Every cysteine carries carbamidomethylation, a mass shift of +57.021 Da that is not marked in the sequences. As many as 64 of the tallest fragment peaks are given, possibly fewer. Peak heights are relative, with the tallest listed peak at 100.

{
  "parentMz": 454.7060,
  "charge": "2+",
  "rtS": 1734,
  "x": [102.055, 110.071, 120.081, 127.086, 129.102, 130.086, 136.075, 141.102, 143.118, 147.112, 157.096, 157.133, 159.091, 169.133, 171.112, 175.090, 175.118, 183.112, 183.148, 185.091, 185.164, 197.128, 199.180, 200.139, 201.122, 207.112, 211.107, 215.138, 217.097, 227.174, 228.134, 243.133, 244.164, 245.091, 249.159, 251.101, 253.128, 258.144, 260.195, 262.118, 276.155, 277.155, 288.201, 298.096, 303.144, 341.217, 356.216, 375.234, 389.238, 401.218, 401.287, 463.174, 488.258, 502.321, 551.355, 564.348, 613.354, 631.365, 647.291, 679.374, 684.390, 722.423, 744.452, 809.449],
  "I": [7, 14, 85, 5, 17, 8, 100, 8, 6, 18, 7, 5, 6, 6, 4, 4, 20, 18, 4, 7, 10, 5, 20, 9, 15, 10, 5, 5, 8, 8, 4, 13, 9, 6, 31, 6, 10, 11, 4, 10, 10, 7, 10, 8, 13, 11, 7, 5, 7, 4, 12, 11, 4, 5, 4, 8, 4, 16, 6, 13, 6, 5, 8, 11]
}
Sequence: FNAICHF
P(correct): 30%
Alternative assignments: none of these (70%)
Interpreted peaks:
303.144: y2
463.174: y3
647.291: y5
262.118: b2
245.091: b2-NH3
110.071: H immonium
120.081: F immonium

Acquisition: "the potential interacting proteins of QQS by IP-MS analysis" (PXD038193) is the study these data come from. The sample derives from Arabidopsis thaliana. Experimental condition: material: anthers; time: flower stage 12-15; genotype: QQS overexpression (35S:QQS-Flag); extract: anti-FLAG immunoprecipitation. The digesting enzyme was trypsin. Setup: LTQ, HCD.